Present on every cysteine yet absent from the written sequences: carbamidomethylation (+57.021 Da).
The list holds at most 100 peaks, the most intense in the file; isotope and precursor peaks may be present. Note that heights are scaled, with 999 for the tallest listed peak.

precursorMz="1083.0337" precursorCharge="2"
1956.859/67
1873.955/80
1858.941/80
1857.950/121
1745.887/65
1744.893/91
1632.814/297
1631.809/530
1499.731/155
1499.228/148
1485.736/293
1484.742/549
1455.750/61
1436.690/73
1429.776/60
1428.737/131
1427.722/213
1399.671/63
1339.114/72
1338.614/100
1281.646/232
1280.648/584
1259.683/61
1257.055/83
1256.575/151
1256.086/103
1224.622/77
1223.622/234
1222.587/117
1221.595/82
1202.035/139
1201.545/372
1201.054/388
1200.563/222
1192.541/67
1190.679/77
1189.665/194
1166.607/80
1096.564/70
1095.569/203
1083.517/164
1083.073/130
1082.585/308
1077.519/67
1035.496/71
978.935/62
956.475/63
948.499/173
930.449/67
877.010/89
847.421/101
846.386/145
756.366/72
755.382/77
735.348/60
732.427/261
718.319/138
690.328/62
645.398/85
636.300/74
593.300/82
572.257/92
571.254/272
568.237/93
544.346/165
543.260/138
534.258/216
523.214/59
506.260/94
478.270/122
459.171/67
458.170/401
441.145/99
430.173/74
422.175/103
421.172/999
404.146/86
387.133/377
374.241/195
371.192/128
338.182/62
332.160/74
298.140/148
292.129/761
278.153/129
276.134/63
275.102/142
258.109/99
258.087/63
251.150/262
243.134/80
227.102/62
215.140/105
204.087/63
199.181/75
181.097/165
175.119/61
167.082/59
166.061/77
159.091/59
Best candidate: YQEIFGFGGAFTDSTGINIK
Reliability: high
PTMs: none
Error: +2.4 ppm
Matched intensity: 48%
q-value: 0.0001
Precursor neutral mass: 2164.053 Da
Fragment matches: 215.140 = int EI-CO, 243.134 = int EI, 258.109 = int QE, 275.102 = b2-NH3, 276.134 = int GAF, 292.129 = b2, 371.192 = int QEI, 374.241 = y3, 404.146 = b3-NH3, 421.172 = b3, 422.175 = b3 isotope, 506.260 = a4, 534.258 = b4, 544.346 = y5, 645.398 = y6, 732.427 = y7, 948.499 = y9, 1095.569 = y10, 1096.564 = y10 isotope, 1166.607 = y11, 1223.622 = y12, 1224.622 = y12 isotope, 1280.648 = y13, 1281.646 = y13 isotope, 1427.722 = y14, 1428.737 = y14 isotope, 1484.742 = y15, 1485.736 = y15 isotope, 1631.809 = y16, 1632.814 = y16 isotope, 1744.893 = y17, 1745.887 = y17 isotope, 1873.955 = y18

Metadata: Species: Psylliodes chrysocephalus. Recorded for this sample: material: whole body, adult females (pool of 4). Protease for the digest: trypsin. Spectra were recorded on Q Exactive using HCD fragmentation.